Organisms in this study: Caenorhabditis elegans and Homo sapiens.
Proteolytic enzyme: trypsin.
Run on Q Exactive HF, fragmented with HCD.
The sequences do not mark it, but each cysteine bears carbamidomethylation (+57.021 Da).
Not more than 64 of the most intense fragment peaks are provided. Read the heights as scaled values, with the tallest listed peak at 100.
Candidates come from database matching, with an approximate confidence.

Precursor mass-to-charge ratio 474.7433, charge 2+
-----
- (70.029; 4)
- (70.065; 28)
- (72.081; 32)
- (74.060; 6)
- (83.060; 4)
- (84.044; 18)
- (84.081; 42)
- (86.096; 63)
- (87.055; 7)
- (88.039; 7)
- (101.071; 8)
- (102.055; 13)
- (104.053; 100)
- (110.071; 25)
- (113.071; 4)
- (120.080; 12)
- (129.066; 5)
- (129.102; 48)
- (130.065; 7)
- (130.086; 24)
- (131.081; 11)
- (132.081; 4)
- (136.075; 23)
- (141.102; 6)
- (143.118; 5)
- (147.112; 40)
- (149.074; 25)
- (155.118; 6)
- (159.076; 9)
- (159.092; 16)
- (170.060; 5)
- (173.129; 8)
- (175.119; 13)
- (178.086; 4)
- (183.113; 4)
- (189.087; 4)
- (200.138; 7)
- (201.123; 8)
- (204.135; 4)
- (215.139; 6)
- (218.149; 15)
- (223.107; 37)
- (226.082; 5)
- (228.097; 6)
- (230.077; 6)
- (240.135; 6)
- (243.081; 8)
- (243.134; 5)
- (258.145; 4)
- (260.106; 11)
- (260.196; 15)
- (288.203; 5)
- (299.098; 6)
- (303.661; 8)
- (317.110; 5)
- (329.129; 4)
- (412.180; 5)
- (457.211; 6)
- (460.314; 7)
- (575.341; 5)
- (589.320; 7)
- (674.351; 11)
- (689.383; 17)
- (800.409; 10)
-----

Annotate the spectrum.
| m/z | ion |
|---|---|
| 104.053 | imm(M) |
| 86.096 | imm(L/I) |
| 129.102 | y1-H2O |
| 84.081 | imm(K-NH3) |
| 147.112 | y1 |
| 130.086 | y1-NH3 |
| 84.044 | imm(Q-NH3) |
| 689.383 | y6 |
| 260.196 | y2 |
| 260.106 | b2 |
| 800.409 | y7-NH3 |
| 101.071 | imm(Q) |
| 243.081 | b2-NH3 |
| 87.055 | imm(N) |
| 460.314 | y4 |
| 88.039 | imm(D) |
| 299.098 | internal NDS-H2O |
| 575.341 | y5 |
| 317.110 | internal NDS |

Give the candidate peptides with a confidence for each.
MQNDSILK [near certain, 99%]

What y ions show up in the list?
y1, y2, y4, y5 and y6.